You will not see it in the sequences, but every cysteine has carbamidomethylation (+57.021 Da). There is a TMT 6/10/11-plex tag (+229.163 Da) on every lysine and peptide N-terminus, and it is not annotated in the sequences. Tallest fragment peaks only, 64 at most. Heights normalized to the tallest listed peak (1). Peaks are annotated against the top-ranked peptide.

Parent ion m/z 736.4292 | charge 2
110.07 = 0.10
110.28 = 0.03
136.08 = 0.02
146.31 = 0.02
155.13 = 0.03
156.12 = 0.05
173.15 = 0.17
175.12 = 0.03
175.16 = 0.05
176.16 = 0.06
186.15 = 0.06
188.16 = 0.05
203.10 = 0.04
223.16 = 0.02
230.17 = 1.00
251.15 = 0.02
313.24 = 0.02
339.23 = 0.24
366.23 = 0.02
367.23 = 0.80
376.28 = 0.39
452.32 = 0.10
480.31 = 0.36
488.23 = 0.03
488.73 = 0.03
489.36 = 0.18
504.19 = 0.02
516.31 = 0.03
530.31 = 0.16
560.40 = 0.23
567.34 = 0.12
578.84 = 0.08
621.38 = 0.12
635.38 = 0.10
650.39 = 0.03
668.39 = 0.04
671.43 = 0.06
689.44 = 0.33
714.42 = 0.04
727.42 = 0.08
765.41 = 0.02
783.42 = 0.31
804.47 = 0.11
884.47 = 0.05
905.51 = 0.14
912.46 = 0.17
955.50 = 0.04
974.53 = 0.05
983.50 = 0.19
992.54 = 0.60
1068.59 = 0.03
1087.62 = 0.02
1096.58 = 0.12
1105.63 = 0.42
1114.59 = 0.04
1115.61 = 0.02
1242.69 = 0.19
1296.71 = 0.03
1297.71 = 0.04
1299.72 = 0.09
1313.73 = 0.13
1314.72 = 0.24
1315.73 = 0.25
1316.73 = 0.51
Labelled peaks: 110.07 [immonium H]; 230.17 [whole tag]; 339.23 [a1+]; 367.23 [b1+]; 376.28 [y1+]; 452.32 [a2+]; 480.31 [b2+]; 489.36 [y2+]; 560.40 [y3+]; 567.34 [b3+]; 650.39 [b4-H2O+]; 668.39 [b4+]; 671.43 [y4-H2O+]; 689.44 [y4+]; 727.42 [precursor-H2O++]; 765.41 [b5-H2O+]; 783.42 [b5+]; 804.47 [y5+]; 884.47 [a6+]; 905.51 [y6+]; 912.46 [b6+]; 955.50 [a7+]; 974.53 [y7-H2O+]; 983.50 [b7+]; 992.54 [y7+]; 1068.59 [a8+]; 1087.62 [y8-H2O+]; 1096.58 [b8+]; 1105.63 [y8+]
Hits:
* HISTDEALK (0.99)
Calculated mass: 1470.8448 Da; Precursor mass error: -0.6 ppm; Matched intensity: 69%; Cleavages seen: 8 of 8; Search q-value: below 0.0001; Source protein: Peroxisomal bifunctional enzyme (Ehhadh, Q9DBM2); Taxon: Mus musculus; Neutral mass: 1470.844 Da

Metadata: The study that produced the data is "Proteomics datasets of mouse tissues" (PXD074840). The sample was taken from Mus musculus. Experimental condition: strain: C57BL/6N; sex: male and female mixed in TMT set. For digestion, trypsin was used. The instrument in this experiment was Orbitrap Exploris 240; ions were fragmented by HCD.